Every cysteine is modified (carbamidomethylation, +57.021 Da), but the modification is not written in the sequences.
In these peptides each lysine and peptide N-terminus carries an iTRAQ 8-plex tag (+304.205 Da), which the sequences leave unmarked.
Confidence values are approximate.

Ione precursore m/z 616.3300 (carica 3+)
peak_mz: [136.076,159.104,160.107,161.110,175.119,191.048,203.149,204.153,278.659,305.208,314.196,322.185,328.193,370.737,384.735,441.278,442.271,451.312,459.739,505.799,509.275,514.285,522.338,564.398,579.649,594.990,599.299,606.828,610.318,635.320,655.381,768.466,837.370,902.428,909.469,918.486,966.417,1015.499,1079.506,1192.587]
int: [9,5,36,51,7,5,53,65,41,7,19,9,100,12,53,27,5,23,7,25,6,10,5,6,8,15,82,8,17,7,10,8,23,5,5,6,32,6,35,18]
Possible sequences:
- HNVLLESDM[+15.9949]ALER | very high, 99%
Calculated monoisotopic mass: 1845.9562 Da
Share of listed intensity explained: 50%
Bonds covered: 8 of 12
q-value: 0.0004
Protein's organism: Phaeodactylum tricornutum
Interpreted peaks: 175.119 is y1+, 635.320 is y5+, 837.370 is y7+, 966.417 is y8+, 1079.506 is y9+, 1192.587 is y10+, 442.271 is b1+, 278.659 is b2++, 655.381 is b3+, 328.193 is b3++, 768.466 is b4+, 384.735 is b4++, 441.278 is b5++, 505.799 is b6++, 606.828 is b8++, 1015.499 is y9-CH4SO+, 594.990 is precursor-CH4SO+++, 610.318 is precursor-H2O+++

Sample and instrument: organism=Phaeodactylum tricornutum. Conditions of this sample: material: cells. Protease for the digest: trypsin. Run on LTQ Orbitrap Velos.